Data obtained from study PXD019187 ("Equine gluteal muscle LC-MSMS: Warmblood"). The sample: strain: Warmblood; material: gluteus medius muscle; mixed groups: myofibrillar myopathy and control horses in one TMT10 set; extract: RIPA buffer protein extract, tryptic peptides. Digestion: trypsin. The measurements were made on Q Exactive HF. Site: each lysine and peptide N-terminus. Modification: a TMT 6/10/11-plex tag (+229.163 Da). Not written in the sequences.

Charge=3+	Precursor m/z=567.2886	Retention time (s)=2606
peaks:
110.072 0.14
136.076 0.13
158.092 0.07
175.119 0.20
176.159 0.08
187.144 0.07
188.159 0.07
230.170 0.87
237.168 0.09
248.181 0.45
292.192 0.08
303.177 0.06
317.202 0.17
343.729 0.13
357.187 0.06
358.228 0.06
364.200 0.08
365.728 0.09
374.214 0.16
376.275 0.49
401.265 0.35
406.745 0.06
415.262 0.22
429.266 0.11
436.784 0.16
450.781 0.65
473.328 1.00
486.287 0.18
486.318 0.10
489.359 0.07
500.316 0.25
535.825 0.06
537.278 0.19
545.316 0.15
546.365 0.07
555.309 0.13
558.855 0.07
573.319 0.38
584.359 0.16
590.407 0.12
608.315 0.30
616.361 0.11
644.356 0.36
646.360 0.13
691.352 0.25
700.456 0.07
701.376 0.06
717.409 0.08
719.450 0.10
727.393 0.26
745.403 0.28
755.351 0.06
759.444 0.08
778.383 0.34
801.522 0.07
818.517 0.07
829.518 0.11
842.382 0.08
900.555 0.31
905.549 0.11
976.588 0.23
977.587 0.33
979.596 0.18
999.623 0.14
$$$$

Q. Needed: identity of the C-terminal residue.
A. Residue: arginine (R).

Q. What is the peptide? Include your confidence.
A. AGAGSATLSM[+15.9949]AYAGAR
Match confidence: 0.99
Not ruled out: none found

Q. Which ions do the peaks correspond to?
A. [(230.170, "whole tag"), (573.319, "b5"), (644.356, "b6"), (778.383, "y8-CH4SO"), (608.315, "y6"), (745.403, "b7"), (727.393, "b7-H2O"), (691.352, "y7-CH4SO"), (175.119, "y1"), (537.278, "y5"), (486.287, "b4"), (374.214, "y4"), (555.309, "b5-H2O"), (136.076, "Y immonium"), (616.361, "a6"), (429.266, "b3"), (717.409, "a7"), (842.382, "y8"), (158.092, "y1-NH3"), (755.351, "y7"), (358.228, "b2"), (303.177, "y3"), (357.187, "y4-NH3")]

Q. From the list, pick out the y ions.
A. y1, y3, y4, y5, y6, y7 and y8.